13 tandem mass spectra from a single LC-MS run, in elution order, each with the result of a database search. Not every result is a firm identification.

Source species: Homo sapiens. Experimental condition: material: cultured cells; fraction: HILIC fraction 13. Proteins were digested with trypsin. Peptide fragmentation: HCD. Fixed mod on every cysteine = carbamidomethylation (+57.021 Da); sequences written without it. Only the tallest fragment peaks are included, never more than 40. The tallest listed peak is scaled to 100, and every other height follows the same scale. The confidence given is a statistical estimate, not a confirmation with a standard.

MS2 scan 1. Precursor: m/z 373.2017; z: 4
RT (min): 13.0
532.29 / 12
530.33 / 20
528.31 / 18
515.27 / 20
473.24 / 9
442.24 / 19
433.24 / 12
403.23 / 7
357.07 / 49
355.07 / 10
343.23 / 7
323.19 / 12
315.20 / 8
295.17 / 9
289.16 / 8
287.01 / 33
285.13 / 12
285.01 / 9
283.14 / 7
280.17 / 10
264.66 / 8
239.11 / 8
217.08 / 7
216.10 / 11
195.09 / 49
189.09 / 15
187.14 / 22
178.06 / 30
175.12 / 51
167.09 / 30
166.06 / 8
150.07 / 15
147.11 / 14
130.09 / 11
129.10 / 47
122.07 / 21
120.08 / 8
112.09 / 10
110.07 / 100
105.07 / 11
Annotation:
175.12  y1 +R
532.29  y5
323.19  y6(2+) +I
442.24  y8(2+) +HT
295.17  y8(3+)
195.09  b2 +GH
515.27  y5-NH3
433.24  y8-H2O(2+)
167.09  a2
239.11  int. HT
285.13  int. FH
110.07  imm H
112.09  imm R-NH3
120.08  imm F
Best hit: GHKFHHTIGGSRR - good, 90%
Theoretical neutral mass: 1488.7811 Da; Cleavages seen: 5 of 12

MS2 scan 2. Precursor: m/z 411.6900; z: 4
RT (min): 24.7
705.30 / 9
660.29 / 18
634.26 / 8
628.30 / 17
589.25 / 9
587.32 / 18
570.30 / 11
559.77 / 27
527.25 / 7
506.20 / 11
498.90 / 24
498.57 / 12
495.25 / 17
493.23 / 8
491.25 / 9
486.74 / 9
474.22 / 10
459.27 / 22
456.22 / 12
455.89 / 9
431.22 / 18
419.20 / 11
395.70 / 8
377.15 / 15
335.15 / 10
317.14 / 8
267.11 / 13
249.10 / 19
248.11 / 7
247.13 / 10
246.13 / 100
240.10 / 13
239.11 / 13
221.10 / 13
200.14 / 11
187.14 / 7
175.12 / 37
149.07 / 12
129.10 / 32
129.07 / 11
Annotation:
175.12  y1 +R
491.25  y3 +CR
246.13  y3(2+)
395.70  y6(2+) +LAD
431.22  y7(2+) +A
495.25  y8(2+) +Q
559.77  y9(2+) +E
628.30  y10(2+) +H
419.20  y10(3+)
474.22  y3-NH3
589.25  y4-NH3
660.29  y5-NH3
486.74  y8-NH3(2+)
317.14  int. CR
Best hit: MQ(deam)QHEQALADCRR - tentative, 55% or MQQ(deam)HEQALADCRR - tentative, 40%
Too few site-determining ions to place the modification firmly.

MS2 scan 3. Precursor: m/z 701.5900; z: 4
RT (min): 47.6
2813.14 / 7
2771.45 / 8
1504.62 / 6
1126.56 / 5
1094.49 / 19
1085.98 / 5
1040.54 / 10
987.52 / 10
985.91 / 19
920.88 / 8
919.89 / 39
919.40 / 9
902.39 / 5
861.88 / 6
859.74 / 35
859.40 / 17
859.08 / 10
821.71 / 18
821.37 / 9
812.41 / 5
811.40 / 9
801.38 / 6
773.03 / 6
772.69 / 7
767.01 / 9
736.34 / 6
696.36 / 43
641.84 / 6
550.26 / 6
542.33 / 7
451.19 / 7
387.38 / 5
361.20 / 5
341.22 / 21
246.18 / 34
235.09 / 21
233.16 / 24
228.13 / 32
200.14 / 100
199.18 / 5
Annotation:
246.18  y2 +VK
361.20  y3 +D
696.36  y6 +PTH
811.40  y7 +D
1040.54  y9 +TK
641.84  y11(2+) +NK
821.37  y20(3+)
859.08  y21(3+) +L
228.13  b2 +NL
341.22  b3 +L
200.14  a2
451.19  int. DPTH
550.26  int. PTHDV
821.71  y20(3+) M+1
Best hit: NLLFQDCEKEQDNKTKDPTHDVK picked at isotope +1 - fair, 70% or NLLFQDCEKEQ(deam)DNKTKDPTHDVK - speculative, 15%

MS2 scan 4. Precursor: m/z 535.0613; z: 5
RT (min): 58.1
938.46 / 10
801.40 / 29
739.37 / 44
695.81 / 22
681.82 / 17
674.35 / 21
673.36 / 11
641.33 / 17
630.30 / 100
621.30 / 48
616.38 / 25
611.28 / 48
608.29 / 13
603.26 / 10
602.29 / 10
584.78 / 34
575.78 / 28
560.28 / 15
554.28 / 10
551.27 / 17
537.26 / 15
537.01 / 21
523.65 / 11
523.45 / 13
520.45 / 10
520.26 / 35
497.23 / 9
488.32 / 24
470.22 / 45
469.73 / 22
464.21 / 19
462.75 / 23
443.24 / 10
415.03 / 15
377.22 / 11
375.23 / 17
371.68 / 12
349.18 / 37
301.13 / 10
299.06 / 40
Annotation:
349.18  y3 +SSR
464.21  y4 +D
611.28  y5 +F
739.37  y6 +K
462.75  y8(2+) +GK
520.26  y9(2+) +D
584.78  y10(2+) +E
641.33  y11(2+) +L
443.24  b4
603.26  b5 +C
801.40  b7 +VV
938.46  b8 +H
469.73  b8(2+)
551.27  b9(2+) +Y
630.30  b11(2+) +TG
695.81  b12(2+) +M
575.78  y10-H2O(2+)
621.30  b11-H2O(2+)
301.13  int. HY
Best hit: RGQTCVVHYTGMLEDGKKFDSSR - firm, 99%
Theoretical neutral mass: 2670.2643 Da; Cleavages seen: 14 of 22

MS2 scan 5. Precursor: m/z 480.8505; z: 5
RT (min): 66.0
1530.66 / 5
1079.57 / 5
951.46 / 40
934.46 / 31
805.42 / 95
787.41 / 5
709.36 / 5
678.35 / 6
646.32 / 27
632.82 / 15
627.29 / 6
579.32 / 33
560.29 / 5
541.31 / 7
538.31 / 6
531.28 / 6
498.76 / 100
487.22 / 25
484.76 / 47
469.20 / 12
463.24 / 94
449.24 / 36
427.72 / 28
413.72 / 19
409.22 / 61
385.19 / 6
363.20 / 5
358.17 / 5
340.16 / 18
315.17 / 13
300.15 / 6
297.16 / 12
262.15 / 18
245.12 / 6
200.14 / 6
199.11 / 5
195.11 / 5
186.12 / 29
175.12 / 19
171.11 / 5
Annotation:
175.12  y1 +R
262.15  y2 +S
409.22  y3 +F
805.42  y7
934.46  y8 +E
560.29  y10(2+) +GK
646.32  y12(2+) +GD
427.72  b7(2+)
463.24  b8(2+) +A
498.76  b9(2+) +A
245.12  y2-NH3
787.41  y7-H2O
171.11  int. LG
186.12  int. GK
297.16  int. GKE-H2O
300.15  int. EGI
315.17  int. GKE
358.17  int. GDGK
Best hit: RRHEGFAAALGDGKEPEGIFSR - firm, 99%
Theoretical neutral mass: 2399.2094 Da; Cleavages seen: 10 of 21

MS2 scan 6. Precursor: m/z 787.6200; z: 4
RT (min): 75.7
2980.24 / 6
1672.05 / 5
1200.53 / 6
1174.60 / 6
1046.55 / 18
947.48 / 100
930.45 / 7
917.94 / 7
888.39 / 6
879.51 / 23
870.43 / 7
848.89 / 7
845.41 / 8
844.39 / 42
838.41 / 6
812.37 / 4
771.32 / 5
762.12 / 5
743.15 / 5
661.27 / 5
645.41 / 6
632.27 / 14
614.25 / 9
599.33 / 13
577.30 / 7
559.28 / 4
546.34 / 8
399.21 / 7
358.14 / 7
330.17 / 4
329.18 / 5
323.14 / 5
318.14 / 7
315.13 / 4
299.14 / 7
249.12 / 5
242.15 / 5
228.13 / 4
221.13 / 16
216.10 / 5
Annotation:
399.21  y3 +SHR
599.33  y5 +SL
947.48  y8 +PNH
1046.55  y9 +V
1174.60  y10 +Q
917.94  y16(2+)
249.12  b2 +FT
577.30  b5 +SLQ
838.41  b7 +NF
930.45  y8-NH3
318.14  b3-H2O
559.28  b5-H2O
221.13  a2
228.13  int. QV
242.15  int. LQ
299.14  int. PNS
329.18  int. SLQ
Best hit: FTSLQNFSNCLPNSCTTQVPNHSLSHR picked at isotope +1 - good, 90%
Theoretical neutral mass: 3145.4458 Da; Cleavages seen: 9 of 26

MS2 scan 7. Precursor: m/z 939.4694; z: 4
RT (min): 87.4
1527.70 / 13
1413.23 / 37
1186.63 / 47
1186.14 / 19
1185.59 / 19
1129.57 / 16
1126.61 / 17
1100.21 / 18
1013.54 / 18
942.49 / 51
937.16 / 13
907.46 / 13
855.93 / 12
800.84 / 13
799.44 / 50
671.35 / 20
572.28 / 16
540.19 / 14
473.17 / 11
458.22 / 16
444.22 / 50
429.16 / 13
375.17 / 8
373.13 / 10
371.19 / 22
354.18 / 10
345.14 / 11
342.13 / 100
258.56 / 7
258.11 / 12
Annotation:
444.22  y4
572.28  y5 +Q
671.35  y6 +V
799.44  y7 +K
1013.54  y9 +VD
1126.61  y10 +L
855.93  y15(2+)
1186.14  y21(2+)
1413.23  y26(2+)
942.49  y26(3+)
371.19  b3 +LQE
458.22  b4 +S
800.84  b15-H2O(2+)
258.11  int. QE
342.13  int. PED
345.14  int. QES
354.18  int. PAGQ
429.16  int. SPED
473.17  int. PEDM
1186.63  y21(2+) M+1
Best hit: LQESPEDMPAGQTPHTVILFAHNDLVDKVQPGDR - good, 90%
Theoretical neutral mass: 3753.8421 Da; Cleavages seen: 11 of 33

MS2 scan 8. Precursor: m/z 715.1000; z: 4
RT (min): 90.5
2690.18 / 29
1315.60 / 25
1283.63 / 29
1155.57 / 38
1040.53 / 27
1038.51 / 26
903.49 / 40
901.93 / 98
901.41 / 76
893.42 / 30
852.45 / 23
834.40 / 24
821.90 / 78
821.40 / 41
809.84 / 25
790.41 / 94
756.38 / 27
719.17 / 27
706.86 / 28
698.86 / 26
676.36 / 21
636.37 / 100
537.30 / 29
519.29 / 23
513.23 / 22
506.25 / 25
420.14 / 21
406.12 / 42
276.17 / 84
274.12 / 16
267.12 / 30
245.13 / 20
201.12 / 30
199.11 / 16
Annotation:
276.17  y2 +TR
506.25  y4 +TE
676.36  y6 +GL
790.41  y7 +N
903.49  y8 +L
1155.57  y10 +DH
1283.63  y11 +Q
698.86  y12(2+) +L
821.40  y14(2+) +MN
901.41  y15(2+) +C
537.30  b5-H2O
636.37  b6-H2O
201.12  a2
199.11  int. PT
274.12  int. CI
406.12  int. CMN
821.90  y14(2+) M+1
Best hit: EVKPTVQCICMNLQDHLNGLTETR picked at isotope +1 - fair, 80% or EVKPTVQCICMN(deam)LQDHLNGLTETR - speculative, 5%

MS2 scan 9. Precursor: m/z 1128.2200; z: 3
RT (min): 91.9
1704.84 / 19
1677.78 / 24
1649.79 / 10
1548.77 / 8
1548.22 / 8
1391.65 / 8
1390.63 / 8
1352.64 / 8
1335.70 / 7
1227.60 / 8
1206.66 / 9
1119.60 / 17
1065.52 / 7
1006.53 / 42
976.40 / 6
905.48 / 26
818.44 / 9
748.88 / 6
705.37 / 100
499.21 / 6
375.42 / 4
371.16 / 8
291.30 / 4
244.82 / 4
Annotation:
705.37  y6
818.44  y7 +I
905.48  y8 +S
1006.53  y9 +T
1119.60  y10 +L
1704.84  y16
1677.78  b14
1649.79  a14
371.16  int. PASD
499.21  int. PASDQ
Best hit: TSVPYTRPSYAQYYPASDQSLTSIPAFSQR picked at isotope +1 - tentative, 60%

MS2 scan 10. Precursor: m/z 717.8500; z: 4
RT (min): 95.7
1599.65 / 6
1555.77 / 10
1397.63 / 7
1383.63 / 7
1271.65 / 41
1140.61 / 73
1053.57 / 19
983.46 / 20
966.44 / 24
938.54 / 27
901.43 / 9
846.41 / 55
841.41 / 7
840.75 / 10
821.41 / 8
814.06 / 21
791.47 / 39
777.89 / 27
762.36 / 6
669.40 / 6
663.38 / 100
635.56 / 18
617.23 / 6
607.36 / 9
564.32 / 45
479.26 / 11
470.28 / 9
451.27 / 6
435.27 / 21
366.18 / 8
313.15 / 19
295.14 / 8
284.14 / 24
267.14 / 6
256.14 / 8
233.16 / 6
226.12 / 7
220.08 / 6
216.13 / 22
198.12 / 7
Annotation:
435.27  y3 +FLR
564.32  y4 +E
663.38  y5 +V
791.47  y6 +K
938.54  y7 +F
1053.57  y8 +D
1140.61  y9 +S
1271.65  y10 +M
777.89  y12(2+) +PW
821.41  y13(2+) +S
901.43  y14(2+) +C
814.06  y20(3+)
846.41  y21(3+) +P
313.15  b3-H2O
198.12  int. SK-H2O
216.13  int. SK
256.14  int. PW-CO
284.14  int. PW
366.18  int. PPGN
479.26  int. PPGNL
Best hit: DSKPPGNLKECSPWMSDFKVEFLR picked at isotope +1 - tentative, 50% or DSKPPGN(deam)LKECSPWMSDFKVEFLR - tentative, 40%
The extra dalton could be deamidation or an isotope peak.

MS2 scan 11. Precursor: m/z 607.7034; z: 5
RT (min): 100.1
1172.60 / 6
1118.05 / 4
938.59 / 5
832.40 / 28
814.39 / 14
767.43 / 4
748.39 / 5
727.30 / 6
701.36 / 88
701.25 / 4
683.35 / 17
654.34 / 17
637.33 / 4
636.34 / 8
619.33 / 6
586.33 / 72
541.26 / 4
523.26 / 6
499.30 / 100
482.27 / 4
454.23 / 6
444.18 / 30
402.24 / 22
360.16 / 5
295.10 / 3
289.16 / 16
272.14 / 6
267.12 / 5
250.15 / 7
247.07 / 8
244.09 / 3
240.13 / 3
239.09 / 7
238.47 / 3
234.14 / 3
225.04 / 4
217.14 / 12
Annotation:
289.16  y2 +NR
402.24  y3 +L
499.30  y4 +P
250.15  y4(2+)
586.33  y5 +S
701.36  y6 +D
832.40  y7 +M
444.18  b4
727.30  b7 +PGE
272.14  y2-NH3
482.27  y4-NH3
683.35  y6-H2O
814.39  y7-H2O
247.07  int. MD
360.16  int. LMD
Best hit: N(deam)GRDPGEARPDITHQSLLMLMDSPLNR - good, 90%
Theoretical neutral mass: 3033.4760 Da; Cleavages seen: 8 of 26

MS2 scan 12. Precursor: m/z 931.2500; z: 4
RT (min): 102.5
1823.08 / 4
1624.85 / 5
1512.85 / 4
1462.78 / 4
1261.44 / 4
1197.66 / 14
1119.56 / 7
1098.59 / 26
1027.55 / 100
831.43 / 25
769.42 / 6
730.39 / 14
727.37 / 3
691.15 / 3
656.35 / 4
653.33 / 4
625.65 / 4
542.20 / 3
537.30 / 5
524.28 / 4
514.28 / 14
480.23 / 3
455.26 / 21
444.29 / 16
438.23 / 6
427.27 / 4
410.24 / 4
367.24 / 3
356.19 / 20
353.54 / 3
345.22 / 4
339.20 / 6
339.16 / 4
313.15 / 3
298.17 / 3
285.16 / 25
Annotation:
345.22  y3 +GIR
444.29  y4 +V
730.39  y7 +GND
831.43  y8 +T
1027.55  y10 +PV
514.28  y10(2+)
1098.59  y11 +A
1197.66  y12 +V
285.16  b3 +ANV
356.19  b4 +A
455.26  b5 +V
769.42  b9
427.27  y4-NH3
1624.85  y32-H2O(2+)
339.16  b4-NH3
438.23  b5-NH3
537.30  b6-NH3
298.17  int. PVT
313.15  int. SGAP
339.20  int. PLQ
524.28  int. PLQGQ
Best hit: ANVAVVSGAPLQGQLVARPSSINYMVAPVTGNDVGIR picked at isotope +1 - tentative, 50% or ANVAVVSGAPLQGQLVARPSSIN(deam)YMVAPVTGNDVGIR - speculative, 15% or ANVAVVSGAPLQGQ(deam)LVARPSSINYMVAPVTGNDVGIR - speculative, 10% or ANVAVVSGAPLQ(deam)GQLVARPSSINYMVAPVTGNDVGIR - speculative, 10%

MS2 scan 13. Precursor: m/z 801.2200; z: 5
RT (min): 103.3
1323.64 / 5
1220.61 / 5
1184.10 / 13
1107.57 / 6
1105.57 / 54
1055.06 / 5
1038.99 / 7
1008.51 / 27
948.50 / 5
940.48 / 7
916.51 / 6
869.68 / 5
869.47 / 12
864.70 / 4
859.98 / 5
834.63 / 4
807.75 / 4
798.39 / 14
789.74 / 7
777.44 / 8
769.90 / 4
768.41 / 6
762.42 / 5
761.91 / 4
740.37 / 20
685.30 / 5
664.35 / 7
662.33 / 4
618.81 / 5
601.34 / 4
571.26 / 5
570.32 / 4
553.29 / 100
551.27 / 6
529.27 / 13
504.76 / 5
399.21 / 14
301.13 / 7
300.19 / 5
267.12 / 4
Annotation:
399.21  y3 +HSR
571.26  y5 +GD
685.30  y6 +N
798.39  y7 +I
1008.51  y9 +PI
504.76  y9(2+)
1105.57  y10 +P
553.29  y10(2+)
618.81  y11(2+) +M
1323.64  y12 +S
662.33  y12(2+)
768.41  y14(2+) +VL
301.13  b2 +HY
551.27  b4 +LH
664.35  b5 +I
777.44  b6 +I
1055.06  b17(2+)
1184.10  b20(2+) +SNG
789.74  b20(3+)
300.19  int. VLS
Best hit: HYLHIIENKPLYPVIYDSNGVVLSMPPIINGDHSR picked at isotope +1 - tentative, 55% or HYLHIIEN(deam)KPLYPVIYDSNGVVLSMPPIINGDHSR - speculative, 25% or HYLHIIENKPLYPVIYDSN(deam)GVVLSMPPIINGDHSR - speculative, 10%